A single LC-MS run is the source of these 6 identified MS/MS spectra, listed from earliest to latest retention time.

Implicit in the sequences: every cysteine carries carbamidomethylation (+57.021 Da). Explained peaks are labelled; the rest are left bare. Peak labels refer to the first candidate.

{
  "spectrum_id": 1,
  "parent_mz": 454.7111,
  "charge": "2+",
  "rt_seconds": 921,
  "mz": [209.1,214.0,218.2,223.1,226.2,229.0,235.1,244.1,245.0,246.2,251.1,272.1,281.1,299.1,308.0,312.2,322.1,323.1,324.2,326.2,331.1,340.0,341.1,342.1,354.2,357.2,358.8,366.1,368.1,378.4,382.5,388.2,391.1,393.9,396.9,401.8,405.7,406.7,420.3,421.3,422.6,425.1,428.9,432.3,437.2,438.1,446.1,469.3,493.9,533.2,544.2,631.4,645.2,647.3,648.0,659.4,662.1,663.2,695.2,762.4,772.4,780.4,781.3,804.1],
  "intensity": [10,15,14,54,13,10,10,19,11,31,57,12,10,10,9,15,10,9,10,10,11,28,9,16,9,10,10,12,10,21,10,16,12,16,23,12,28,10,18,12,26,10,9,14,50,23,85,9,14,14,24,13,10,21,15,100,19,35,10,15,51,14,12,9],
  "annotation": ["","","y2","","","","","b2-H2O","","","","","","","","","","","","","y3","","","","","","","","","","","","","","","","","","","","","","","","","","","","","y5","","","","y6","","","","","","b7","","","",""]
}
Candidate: NM(ox)NSDLAK
Assignment confidence: probable, 90%
Alternative assignments: none
Cleavages seen: 5 of 7; Order taken from the database: N1-M2, S4-D5

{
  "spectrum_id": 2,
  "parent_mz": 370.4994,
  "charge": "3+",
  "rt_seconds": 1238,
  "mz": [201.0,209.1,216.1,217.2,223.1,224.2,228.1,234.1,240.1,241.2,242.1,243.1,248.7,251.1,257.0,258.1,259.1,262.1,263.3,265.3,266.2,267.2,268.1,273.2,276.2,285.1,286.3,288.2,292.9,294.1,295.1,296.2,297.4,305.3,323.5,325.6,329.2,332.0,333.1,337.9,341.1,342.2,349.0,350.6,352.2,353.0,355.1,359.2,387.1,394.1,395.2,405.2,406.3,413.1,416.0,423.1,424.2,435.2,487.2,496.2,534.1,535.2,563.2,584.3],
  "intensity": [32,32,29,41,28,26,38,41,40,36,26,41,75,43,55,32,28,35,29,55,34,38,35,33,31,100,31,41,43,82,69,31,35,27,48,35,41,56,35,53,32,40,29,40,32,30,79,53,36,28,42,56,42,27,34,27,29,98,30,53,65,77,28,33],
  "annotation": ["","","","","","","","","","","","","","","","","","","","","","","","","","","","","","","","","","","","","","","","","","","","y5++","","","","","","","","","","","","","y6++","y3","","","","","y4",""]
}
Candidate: DM(ox)FHQPYR
Assignment confidence: probable, 90%
Alternative assignments: none
Cleavages seen: 4 of 7; Order taken from the database: D1-M2, P6-R8

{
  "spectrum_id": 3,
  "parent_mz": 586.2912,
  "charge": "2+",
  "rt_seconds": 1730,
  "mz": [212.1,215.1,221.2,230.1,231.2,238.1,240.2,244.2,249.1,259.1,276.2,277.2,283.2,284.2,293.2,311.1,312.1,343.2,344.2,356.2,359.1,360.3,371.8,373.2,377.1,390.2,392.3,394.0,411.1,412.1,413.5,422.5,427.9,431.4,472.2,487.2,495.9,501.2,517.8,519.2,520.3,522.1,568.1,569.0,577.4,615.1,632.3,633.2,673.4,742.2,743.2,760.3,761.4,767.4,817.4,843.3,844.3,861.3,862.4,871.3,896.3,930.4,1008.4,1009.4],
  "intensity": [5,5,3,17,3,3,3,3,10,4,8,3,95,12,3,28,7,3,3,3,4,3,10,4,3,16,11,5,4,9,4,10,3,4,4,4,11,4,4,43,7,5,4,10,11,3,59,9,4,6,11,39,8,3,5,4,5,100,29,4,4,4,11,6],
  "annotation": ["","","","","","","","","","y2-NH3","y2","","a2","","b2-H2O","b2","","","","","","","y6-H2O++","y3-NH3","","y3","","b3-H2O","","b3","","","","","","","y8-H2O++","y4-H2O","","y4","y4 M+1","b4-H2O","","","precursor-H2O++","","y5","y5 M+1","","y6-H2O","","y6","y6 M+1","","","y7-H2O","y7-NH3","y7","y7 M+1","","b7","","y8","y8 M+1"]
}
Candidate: YFTQIENTR
Assignment confidence: secure, 99%
Alternative assignments: none
Cleavages seen: 7 of 8; Order taken from the database: T8-R9

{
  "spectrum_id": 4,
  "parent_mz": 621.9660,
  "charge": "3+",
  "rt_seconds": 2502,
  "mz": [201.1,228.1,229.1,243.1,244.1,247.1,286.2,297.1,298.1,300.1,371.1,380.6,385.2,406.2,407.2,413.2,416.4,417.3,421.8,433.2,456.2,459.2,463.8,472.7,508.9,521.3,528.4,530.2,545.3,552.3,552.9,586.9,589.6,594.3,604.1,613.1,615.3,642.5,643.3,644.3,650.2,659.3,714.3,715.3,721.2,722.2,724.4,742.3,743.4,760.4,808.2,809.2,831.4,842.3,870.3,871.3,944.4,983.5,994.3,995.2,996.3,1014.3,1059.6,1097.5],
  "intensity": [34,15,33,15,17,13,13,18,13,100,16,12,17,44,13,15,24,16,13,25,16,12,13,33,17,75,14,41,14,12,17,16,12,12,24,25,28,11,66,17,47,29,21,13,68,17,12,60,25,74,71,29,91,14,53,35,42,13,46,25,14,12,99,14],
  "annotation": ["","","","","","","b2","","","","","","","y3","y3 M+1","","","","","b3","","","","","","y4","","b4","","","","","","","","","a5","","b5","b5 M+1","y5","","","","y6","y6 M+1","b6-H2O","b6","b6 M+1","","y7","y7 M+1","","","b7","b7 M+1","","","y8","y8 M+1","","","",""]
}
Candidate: ERFPIVQWSAEDACR
Assignment confidence: secure, 99%
Alternative assignments: none
Cleavages seen: 11 of 14; Order taken from the database: E1-R2, A13-R15

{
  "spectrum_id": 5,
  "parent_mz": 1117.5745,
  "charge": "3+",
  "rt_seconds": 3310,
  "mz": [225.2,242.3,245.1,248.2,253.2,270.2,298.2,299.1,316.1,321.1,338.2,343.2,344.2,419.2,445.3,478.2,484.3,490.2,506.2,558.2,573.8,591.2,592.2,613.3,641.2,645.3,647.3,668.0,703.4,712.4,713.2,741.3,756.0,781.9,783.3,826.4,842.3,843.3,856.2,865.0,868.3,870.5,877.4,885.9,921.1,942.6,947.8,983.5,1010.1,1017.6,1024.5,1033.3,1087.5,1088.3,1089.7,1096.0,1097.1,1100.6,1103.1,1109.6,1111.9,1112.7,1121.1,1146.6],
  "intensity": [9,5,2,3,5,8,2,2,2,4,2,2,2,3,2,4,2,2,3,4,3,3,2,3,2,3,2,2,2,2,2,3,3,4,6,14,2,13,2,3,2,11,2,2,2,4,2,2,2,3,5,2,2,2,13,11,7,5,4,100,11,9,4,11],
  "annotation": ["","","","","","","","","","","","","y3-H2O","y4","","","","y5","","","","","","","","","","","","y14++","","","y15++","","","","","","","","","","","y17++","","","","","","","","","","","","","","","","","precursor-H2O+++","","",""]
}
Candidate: QHDELRPITFDLDFISHPEGSVLITAGNTK
Assignment confidence: probable, 90%
Alternative assignments: none
Cleavages seen: 5 of 29; Order taken from the database: Q1-D13, F14-I15, H17-T25, G27-K30

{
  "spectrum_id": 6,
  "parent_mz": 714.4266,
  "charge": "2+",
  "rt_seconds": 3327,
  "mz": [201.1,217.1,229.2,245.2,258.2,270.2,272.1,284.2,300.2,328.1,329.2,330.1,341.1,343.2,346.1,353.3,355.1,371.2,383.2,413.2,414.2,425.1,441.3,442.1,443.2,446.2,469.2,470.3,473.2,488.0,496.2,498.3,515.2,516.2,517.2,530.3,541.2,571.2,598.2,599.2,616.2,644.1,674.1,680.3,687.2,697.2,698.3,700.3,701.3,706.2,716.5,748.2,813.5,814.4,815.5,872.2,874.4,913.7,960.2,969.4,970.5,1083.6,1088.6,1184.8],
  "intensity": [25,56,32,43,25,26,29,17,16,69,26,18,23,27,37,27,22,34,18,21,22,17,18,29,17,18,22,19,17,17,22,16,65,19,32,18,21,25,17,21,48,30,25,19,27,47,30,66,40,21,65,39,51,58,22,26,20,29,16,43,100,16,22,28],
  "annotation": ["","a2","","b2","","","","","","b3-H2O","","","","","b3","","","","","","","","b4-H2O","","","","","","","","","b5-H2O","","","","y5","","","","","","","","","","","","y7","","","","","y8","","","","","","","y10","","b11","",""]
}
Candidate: MLTIGVLGLQGAVR
Assignment confidence: secure, 99%
Alternative assignments: none
Cleavages seen: 7 of 13; Order taken from the database: M1-L2, G5-V6, G8-L9, Q10-G11, A12-R14

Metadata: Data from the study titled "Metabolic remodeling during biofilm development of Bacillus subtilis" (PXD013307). Sample from Bacillus subtilis subsp. subtilis NCIB 3610 = ATCC 6051 = DSM 10. The sample: strain: NCIB 3610; material: pellicle biofilm cells; time: 32 h. Digestion was done with trypsin. The spectra were recorded with HCD fragmentation. Low-resolution MS/MS; allow 0.5 m/z on fragment masses.